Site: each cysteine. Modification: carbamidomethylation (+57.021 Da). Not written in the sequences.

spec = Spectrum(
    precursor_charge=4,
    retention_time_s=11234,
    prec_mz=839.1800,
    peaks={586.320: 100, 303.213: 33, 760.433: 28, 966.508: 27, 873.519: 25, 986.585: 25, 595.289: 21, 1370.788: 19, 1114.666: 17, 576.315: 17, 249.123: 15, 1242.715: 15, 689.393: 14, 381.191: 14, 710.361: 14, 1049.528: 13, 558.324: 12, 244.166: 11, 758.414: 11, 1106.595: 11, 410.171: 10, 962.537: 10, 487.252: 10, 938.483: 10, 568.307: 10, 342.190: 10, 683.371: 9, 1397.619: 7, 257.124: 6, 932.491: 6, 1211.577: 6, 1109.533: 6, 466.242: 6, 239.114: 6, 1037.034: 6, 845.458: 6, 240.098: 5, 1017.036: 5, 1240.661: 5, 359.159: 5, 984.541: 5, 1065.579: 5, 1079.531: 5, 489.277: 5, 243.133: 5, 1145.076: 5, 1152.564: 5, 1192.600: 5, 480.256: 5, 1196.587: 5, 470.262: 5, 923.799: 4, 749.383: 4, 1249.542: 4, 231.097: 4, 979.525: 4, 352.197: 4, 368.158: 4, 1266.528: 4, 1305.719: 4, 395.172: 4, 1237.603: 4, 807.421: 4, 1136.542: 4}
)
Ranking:
#1 KSEAAVPPWVDTN[+0.9840]DEETIQQQILALSADKR [85%]
#2 KSEAAVPPWVDTNDEETIQQQILALSADKR selected as M+1 [10%]
The extra dalton could be deamidation or an isotope peak.
Mods: deamidation on N13 | Formula: C145H233N39O52 | Explained intensity: 65% | Bonds covered: 17 of 29 | Taxon: Homo sapiens | Observed mass: 3352.691 Da
Annotation (first sequence):
internal ET	231.097
internal QQ	257.124
y(2)	303.213
b(7)^2	342.190
internal SEAA	359.159
internal PPW	381.191
b(5)	487.252
y(4)	489.277
a(6)	558.324
b(6)-18	568.307
y(5)	576.315
b(6)	586.320
internal PPWVD	595.289
b(7)	683.371
y(6)	689.393
y(7)	760.433
y(8)	873.519
b(9)	966.508
y(17)^2	979.525
y(9)	986.585
y(18)^2	1037.034
b(10)	1065.579
y(10)	1114.666
y(20)-17^2	1136.542
y(20)^2	1145.076
y(11)	1242.715
y(12)	1370.788

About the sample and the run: organism=Homo sapiens. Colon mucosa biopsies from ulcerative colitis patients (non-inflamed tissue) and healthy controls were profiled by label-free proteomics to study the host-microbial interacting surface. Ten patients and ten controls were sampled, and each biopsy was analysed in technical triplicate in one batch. The sample: material: colon mucosa biopsy (sigmoid); clinical group: healthy control; method: nanoLC C18, Q Exactive Plus, positive DDA, label-free. Proteins were subjected to digestion with trypsin. Fragmentation by HCD.